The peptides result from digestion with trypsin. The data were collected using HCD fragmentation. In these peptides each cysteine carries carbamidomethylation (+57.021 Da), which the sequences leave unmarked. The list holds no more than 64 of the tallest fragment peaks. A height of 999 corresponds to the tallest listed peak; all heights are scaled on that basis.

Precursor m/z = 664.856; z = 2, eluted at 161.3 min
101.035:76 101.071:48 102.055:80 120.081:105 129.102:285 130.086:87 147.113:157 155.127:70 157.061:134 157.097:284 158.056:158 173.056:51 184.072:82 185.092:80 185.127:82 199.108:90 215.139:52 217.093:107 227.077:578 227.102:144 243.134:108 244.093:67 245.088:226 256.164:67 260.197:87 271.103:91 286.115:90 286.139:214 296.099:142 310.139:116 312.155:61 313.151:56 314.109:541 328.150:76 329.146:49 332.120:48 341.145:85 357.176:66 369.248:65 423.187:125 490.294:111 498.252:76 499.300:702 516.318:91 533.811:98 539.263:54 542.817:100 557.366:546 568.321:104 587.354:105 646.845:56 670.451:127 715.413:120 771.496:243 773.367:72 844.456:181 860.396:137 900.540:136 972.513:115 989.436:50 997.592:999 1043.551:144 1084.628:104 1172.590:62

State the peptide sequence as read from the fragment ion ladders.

The precursor at m/z 664.856, charge 2+, has a neutral mass of 1327.697 Da.

y series, reading in from the C-terminus, initial value water plus a proton (19.018):
y1 147.113: +128.095 = K
y2 260.197: +113.084 = L/I
y ion 557.366: +297.169 = residues left unassigned
y ion 670.451: +113.085 = L/I
y ion 771.496: +101.045 = T
y ion 900.540: +129.044 = E
y ion 997.592: +97.052 = P
y ion 1084.628: +87.036 = S
From the final y ion to the whole peptide (MH+): 244.08 = a gap that could be D + E, or M(+15.99) + P

Here is the b series, read from the N-terminus and starting from a proton (1.007):
b1 101.035: +100.028 = G with the terminal +43.01
b2 158.056: +57.021 = G
b3 245.088: +87.032 = S
b4 332.120: +87.032 = S

These singly charged ions give only part of the sequence: (+43.01)-GGSSPETL<297.169>LK. Read L as L or I.

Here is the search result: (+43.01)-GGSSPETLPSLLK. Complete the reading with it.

The gap of 297.169 is PSL, calculated 297.169.
Total: 1327.698 Da calculated, 1327.697 Da from the precursor.

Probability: 0.99
What each peak is: 101.035 = b1 | 102.055 = imm. E | 129.102 = y1-H2O | 130.086 = y1-NH3 | 147.113 = y1 | 157.097 = internal SP-CO | 158.056 = b2 | 185.092 = internal SP | 199.108 = internal PE-CO | 215.139 = internal TL | 217.093 = a3 | 227.077 = b3-H2O | 227.102 = internal PE | 245.088 = b3 | 260.197 = y2 | 310.139 = internal PET-H2O | 314.109 = b4-H2O | 328.150 = internal PET | 329.146 = internal GSSP | 332.120 = b4 | 490.294 = y9-H2O++ | 499.300 = y9++ | 533.811 = y10-H2O++ | 542.817 = y10++ | 557.366 = y5 | 670.451 = y6 | 771.496 = y7 | 900.540 = y8 | 997.592 = y9 | 1084.628 = y10